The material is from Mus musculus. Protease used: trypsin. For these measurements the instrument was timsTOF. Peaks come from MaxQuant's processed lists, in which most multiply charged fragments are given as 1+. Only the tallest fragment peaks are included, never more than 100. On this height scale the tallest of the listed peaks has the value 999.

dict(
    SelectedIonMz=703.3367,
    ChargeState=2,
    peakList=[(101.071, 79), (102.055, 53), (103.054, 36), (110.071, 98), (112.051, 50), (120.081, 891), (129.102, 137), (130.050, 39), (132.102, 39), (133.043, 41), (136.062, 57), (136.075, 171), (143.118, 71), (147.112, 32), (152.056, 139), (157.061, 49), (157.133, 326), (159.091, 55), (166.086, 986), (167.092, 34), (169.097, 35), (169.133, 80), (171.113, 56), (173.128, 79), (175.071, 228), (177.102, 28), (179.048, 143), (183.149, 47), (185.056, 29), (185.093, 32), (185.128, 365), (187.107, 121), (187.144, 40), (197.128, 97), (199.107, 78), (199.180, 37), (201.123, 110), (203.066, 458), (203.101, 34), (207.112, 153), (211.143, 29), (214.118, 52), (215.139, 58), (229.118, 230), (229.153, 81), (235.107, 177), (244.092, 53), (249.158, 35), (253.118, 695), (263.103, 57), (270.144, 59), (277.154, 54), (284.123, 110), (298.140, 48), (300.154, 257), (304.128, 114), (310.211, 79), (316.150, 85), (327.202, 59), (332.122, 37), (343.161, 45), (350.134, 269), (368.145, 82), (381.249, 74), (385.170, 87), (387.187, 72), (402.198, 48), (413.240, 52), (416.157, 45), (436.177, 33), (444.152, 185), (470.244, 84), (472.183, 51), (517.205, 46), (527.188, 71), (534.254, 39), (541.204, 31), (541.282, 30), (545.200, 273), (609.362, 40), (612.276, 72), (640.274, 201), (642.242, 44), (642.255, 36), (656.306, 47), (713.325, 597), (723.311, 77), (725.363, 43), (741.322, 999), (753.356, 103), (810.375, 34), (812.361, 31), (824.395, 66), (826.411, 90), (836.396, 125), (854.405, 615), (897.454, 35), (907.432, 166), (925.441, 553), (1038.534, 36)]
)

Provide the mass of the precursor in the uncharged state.
The neutral mass is 1404.659 Da, from (m/z − 1.00728) × 2.

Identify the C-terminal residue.
Residue: phenylalanine (F).

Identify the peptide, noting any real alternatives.
TPADC[Carbamidomethyl]PVIAIDSF, probability 99%

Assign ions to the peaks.
120.08 imm. F, 133.04 imm. C(cam), 157.13 int IA-28, 166.09 y1, 169.10 int PA, 169.13 int PV-28, 171.11 a2, 175.07 int DS-28, 185.06 int DS-18, 185.13 int IA, 197.13 int PV, 199.11 b2, 201.12 int ID-28, 203.07 int DS, 229.12 int ID, 235.11 y2-18, 253.12 y2, 270.14 b3, 284.12 int PAD, 298.14 int IDS-18, 300.15 int AID, 310.21 int PVI, 316.15 int IDS, 350.13 y3-18, 368.15 y3, 381.25 int PVIA, 385.17 b4, 387.19 int AIDS, 413.24 int IAID, 444.15 int PADC[Carbamidomethyl], 470.24 int C[Carbamidomethyl]PVI, 472.18 int DC[Carbamidomethyl]PV, 517.21 a5, 527.19 b5-18, 534.25 y5-18, 541.20 int PADC[Carbamidomethyl]P, 545.20 b5, 609.36 int PVIAID, 640.27 int PADC[Carbamidomethyl]PV, 642.26 b6, 713.33 a7, 723.31 b7-18, 741.32 b7, 826.41 a8, 836.40 b8-18, 854.41 b8, 907.43 b9-18, 925.44 b9, 1038.53 b10

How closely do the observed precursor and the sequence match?
Calculated m/z 703.3370 implies an error of -0.5 ppm.